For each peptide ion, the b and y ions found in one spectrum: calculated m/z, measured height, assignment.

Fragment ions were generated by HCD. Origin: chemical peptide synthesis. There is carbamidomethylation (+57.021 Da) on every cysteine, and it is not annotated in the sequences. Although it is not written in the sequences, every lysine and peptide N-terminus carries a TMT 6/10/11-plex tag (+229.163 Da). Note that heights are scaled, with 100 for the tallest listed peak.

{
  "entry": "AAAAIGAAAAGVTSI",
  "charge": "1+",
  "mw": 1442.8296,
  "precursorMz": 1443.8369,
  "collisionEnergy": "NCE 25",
  "mz_array": [301.207,372.244,443.282,514.319,547.309,618.346,627.403,684.424,689.383,755.461,817.441,826.498,897.536,930.525,968.573,1001.563,1025.594,1124.662,1225.710,1312.742],
  "intensity_array": [5,6,12,28,2,3,71,21,2,51,5,74,86,5,84,3,40,100,36,13],
  "annotation": ["b(1)","b(2)","b(3)","b(4)","y(6)","y(7)","b(5)","b(6)","y(8)","b(7)","y(10)","b(8)","b(9)","y(11)","b(10)","y(12)","b(11)","b(12)","b(13)","b(14)"]
}

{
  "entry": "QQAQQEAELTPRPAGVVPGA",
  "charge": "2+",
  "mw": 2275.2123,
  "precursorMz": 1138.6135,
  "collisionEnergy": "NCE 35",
  "mz_array": [244.129,343.198,358.229,486.287,557.324,667.377,685.383,796.426,805.428,813.442,823.478,889.473,917.984,920.531,942.484,967.518,1013.521,1017.052,1021.579,1065.579,1094.090,1134.663,1142.564,1255.648,1263.706,1334.743,1356.696,1463.785,1591.844,1609.850,1719.902,1790.940,1918.998],
  "intensity_array": [51,10,91,86,59,5,64,5,25,38,3,7,19,63,58,77,28,100,38,6,16,51,62,38,21,54,37,28,28,3,19,17,13],
  "annotation": ["y(3)","y(4)","b(1)","b(2)","b(3)","y(8)","b(4)","y(16)++","b(12)++","b(5)","y(9)","b(14)++","b(15)++","y(10)","b(6)","b(16)++","b(7)","b(17)++","y(11)","b(18)++","b(19)++","y(12)","b(8)","b(9)","y(13)","y(14)","b(10)","y(15)","y(16)","b(12)","y(17)","y(18)","y(19)"]
}

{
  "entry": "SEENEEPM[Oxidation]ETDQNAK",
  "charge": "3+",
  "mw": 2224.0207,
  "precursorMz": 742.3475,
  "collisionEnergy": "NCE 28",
  "mz_array": [345.211,376.276,447.313,453.248,517.769,561.356,575.287,639.813,704.335,804.441,818.373,890.399,905.489,947.416,1034.532,1191.504,1320.546],
  "intensity_array": [3,22,22,2,2,28,4,75,2,16,15,1,11,100,5,5,2],
  "annotation": ["y(4)++","y(1)","y(2)","y(6)++","y(7)++","y(3)","b(3)","y(9)++","y(10)++","y(5)","b(5)","y(13)++","y(6)","b(6)","y(7)","b(8)","b(9)"]
}

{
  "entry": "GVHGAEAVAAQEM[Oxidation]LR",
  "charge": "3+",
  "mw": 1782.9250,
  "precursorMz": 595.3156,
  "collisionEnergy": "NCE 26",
  "mz_array": [175.119,262.163,288.203,290.674,326.192,346.673,382.192,386.260,390.714,417.711,426.232,435.238,467.245,475.766,511.285,523.319,546.804,564.281,580.340,610.833,651.378,675.354,692.340,748.872,763.377,780.420,834.414,851.457,933.482,950.526,1004.519,1133.562],
  "intensity_array": [2,2,1,8,11,2,2,1,37,2,100,2,2,40,29,4,8,6,1,3,2,2,10,1,19,2,27,4,7,2,3,1],
  "annotation": ["y(1)","b(3)++","y(2)","b(4)++","b(5)++","y(5)++","y(6)++","b(2)","b(6)++","y(7)++","b(7)++","y(3)","y(8)++","b(8)++","b(9)++","b(3)","b(10)++","y(4)","b(4)","b(11)++","b(5)","b(12)++","y(5)","b(13)++","y(6)","b(6)","y(7)","b(7)","y(8)","b(8)","y(9)","y(10)"]
}

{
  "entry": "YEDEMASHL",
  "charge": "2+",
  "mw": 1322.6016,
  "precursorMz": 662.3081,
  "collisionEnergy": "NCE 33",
  "mz_array": [269.161,356.193,393.234,427.230,522.276,558.270,596.761,637.303,687.313,766.346,897.386,968.423,1055.455],
  "intensity_array": [68,27,11,5,4,4,35,30,5,40,45,65,100],
  "annotation": ["y(2)","y(3)","b(1)","y(4)","b(2)","y(5)","b(8)++","b(3)","y(6)","b(4)","b(5)","b(6)","b(7)"]
}

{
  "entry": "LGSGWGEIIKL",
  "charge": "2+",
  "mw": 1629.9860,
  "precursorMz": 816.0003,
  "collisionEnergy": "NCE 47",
  "mz_array": [343.254,400.276,487.308,489.360,544.329,602.444,715.528,730.409,787.430,901.592,916.473,1029.557,1142.641,1144.693,1288.746],
  "intensity_array": [84,50,53,71,57,38,13,23,45,9,100,20,9,3,2],
  "annotation": ["b(1)","b(2)","b(3)","y(2)","b(4)","y(3)","y(4)","b(5)","b(6)","y(6)","b(7)","b(8)","b(9)","y(8)","y(10)"]
}

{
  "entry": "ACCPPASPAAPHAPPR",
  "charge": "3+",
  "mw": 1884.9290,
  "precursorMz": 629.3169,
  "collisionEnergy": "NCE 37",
  "mz_array": [175.119,272.172,289.164,301.207,337.690,369.224,373.209,440.262,461.238,500.770,577.320,621.269,633.341,674.373,718.321,745.410,816.448,886.411,913.500,973.443,1000.532,1071.569,1141.533,1168.622,1212.570],
  "intensity_array": [12,2,20,6,22,31,2,25,17,3,11,100,6,54,4,12,14,20,43,21,23,10,4,10,8],
  "annotation": ["y(1)","y(2)","y(5)++","b(1)","y(6)++","y(3)","y(7)++","y(4)","b(2)","y(10)++","y(5)","b(3)","y(13)++","y(6)","b(4)","y(7)","y(8)","b(6)","y(9)","b(7)","y(10)","y(11)","b(9)","y(12)","b(10)"]
}

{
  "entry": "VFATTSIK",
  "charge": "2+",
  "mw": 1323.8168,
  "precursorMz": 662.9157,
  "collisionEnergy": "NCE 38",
  "mz_array": [329.239,376.276,476.307,489.360,547.344,576.392,648.392,677.440,749.440,778.487,836.472,849.524,949.556,996.593],
  "intensity_array": [100,72,46,21,32,30,21,26,12,25,17,20,6,35],
  "annotation": ["b(1)","y(1)","b(2)","y(2)","b(3)","y(3)","b(4)","y(4)","b(5)","y(5)","b(6)","y(6)","b(7)","y(7)"]
}

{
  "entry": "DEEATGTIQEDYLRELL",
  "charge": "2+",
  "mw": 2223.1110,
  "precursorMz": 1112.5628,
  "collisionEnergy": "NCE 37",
  "mz_array": [132.102,245.186,345.197,474.240,530.330,603.282,643.414,674.319,775.367,806.477,832.389,921.504,925.952,933.436,990.473,1046.520,1047.016,1050.547,1174.579,1178.605,1291.689,1303.621,1392.737,1418.648,1449.758,1550.806,1581.712,1621.843,1694.796,1750.886,1879.928],
  "intensity_array": [2,1,56,40,10,60,8,39,22,100,16,20,15,32,15,21,10,6,9,11,9,7,5,20,14,9,2,9,1,4,3],
  "annotation": ["y(1)","y(2)","b(1)","b(2)","y(4)","b(3)","y(5)","b(4)","b(5)","y(6)","b(6)","y(7)","b(14)++","b(7)","b(15)++","b(8)","b(16)++","y(8)","b(9)","y(9)","y(10)","b(10)","y(11)","b(11)","y(12)","y(13)","b(12)","y(14)","b(13)","y(15)","y(16)"]
}

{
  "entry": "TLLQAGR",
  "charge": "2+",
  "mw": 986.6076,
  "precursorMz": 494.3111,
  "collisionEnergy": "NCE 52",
  "mz_array": [175.119,232.140,303.178,331.218,431.236,444.302,544.320,557.386,657.404,685.445],
  "intensity_array": [100,11,15,70,7,90,8,30,6,5],
  "annotation": ["y(1)","y(2)","y(3)","b(1)","y(4)","b(2)","y(5)","b(3)","y(6)","b(4)"]
}

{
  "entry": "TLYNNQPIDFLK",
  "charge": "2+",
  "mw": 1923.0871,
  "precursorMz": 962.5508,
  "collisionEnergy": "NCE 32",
  "mz_array": [331.218,376.276,444.302,489.360,607.365,636.428,721.408,751.455,835.451,864.539,961.592,963.510,1060.562,1089.651,1173.646,1203.693,1288.673,1317.736,1435.742,1480.800,1548.826,1593.884],
  "intensity_array": [35,59,41,22,34,86,24,27,30,5,100,72,3,10,11,13,42,20,10,17,11,6],
  "annotation": ["b(1)","y(1)","b(2)","y(2)","b(3)","y(3)","b(4)","y(4)","b(5)","y(5)","y(6)","b(6)","b(7)","y(7)","b(8)","y(8)","b(9)","y(9)","b(10)","y(10)","b(11)","y(11)"]
}

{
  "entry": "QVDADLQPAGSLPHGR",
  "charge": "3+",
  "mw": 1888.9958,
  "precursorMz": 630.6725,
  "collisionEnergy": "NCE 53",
  "mz_array": [175.119,232.140,358.229,369.199,457.297,466.252,572.324,579.336,643.361,666.368,723.390,758.388,794.427,871.472,891.480],
  "intensity_array": [28,16,100,7,29,29,81,3,16,3,9,69,7,1,8],
  "annotation": ["y(1)","y(2)","b(1)","y(3)","b(2)","y(4)","b(3)","y(5)","b(4)","y(6)","y(7)","b(5)","y(8)","b(6)","y(9)"]
}

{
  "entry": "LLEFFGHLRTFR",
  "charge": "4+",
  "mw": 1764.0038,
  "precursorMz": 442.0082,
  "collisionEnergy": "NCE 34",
  "mz_array": [175.119,277.165,290.172,296.172,322.187,343.254,345.195,346.714,415.243,423.235,443.754,456.338,517.288,579.336,585.381,590.822,655.344,692.420,732.449],
  "intensity_array": [20,5,2,2,3,100,3,6,13,9,87,80,91,2,85,40,8,2,15],
  "annotation": ["y(1)","y(6)+++","y(4)++","y(7)+++","y(2)","b(1)","y(8)+++","y(5)++","y(6)++","y(3)","y(7)++","b(2)","y(8)++","y(4)","b(3)","y(9)++","y(10)++","y(5)","b(4)"]
}

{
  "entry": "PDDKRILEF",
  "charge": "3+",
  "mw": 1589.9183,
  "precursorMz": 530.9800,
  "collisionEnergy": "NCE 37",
  "mz_array": [166.086,442.250,457.771,517.832,535.822,557.277,575.345,592.364,713.427],
  "intensity_array": [17,31,17,100,7,69,34,3,3],
  "annotation": ["y(1)","b(2)","b(4)++","y(6)++","b(5)++","b(3)","y(7)++","b(6)++","b(8)++"]
}